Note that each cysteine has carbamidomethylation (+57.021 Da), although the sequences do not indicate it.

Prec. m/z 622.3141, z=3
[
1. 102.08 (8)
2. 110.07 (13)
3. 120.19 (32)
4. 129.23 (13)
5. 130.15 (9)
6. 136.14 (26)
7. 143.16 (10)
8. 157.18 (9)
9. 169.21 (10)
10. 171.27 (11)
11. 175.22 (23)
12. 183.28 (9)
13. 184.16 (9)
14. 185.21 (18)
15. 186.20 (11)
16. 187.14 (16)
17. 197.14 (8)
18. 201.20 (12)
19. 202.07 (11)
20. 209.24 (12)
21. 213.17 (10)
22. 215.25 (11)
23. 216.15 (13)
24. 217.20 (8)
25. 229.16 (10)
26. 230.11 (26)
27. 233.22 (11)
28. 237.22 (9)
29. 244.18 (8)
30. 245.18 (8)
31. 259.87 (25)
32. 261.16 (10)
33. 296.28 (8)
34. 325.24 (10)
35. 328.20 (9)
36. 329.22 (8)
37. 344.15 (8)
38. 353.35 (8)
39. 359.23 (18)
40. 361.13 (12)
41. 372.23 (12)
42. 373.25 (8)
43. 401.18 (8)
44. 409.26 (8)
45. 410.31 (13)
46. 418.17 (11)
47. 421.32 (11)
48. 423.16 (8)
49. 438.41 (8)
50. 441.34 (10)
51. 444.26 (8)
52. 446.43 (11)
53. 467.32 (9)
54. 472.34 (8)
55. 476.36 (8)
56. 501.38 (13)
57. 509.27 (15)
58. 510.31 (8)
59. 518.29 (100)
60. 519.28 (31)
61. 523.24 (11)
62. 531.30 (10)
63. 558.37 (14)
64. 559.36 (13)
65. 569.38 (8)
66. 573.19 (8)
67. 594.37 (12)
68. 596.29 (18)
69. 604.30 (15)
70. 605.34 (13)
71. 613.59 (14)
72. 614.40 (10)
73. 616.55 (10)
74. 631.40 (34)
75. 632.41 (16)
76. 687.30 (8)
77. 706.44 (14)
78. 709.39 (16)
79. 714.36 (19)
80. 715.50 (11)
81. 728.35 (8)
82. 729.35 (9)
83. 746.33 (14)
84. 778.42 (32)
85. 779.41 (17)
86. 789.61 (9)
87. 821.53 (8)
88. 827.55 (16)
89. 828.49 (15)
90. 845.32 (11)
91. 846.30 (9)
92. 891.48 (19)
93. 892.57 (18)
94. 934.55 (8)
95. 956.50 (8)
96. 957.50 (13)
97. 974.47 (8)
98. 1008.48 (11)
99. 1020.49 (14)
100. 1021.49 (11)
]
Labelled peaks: immonium F = 120.19 | y1 = 175.22 | b2 = 230.11 | b3-NH3 = 344.15 | b3 = 361.13 | b4 = 418.17 | y3 = 421.32 | b8++ = 423.16 | y4 = 518.29 | y4 isotope = 519.28 | b5 = 531.30 | a6 = 604.30 | y5 = 631.40 | y5 isotope = 632.41 | b7-H2O = 728.35 | b7 = 746.33 | y6 = 778.42 | y6 isotope = 779.41 | b8 = 845.32 | y7 = 891.48 | b9 = 974.47 | y8 = 1020.49 | y8 isotope = 1021.49
Peptide: NDMGLTNVEIM[+15.9949]IPFVR
Confidence: high
Modified residues: oxidation on M11
Molecular formula: C81H133N21O25S2
Monoisotopic mass: 1863.9223 Da
Precursor error: -1.0 ppm
Share of listed intensity explained: 35%
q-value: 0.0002
Precursor neutral mass: 1863.920 Da

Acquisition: The sample: organism: Salmonella enterica serovar Typhimurium; material: cells; medium: M9CA medium with glucose. The proteins underwent trypsin digestion. The instrument in this experiment was Orbitrap Fusion Lumos. Expect fragment mass errors of up to 0.5 m/z.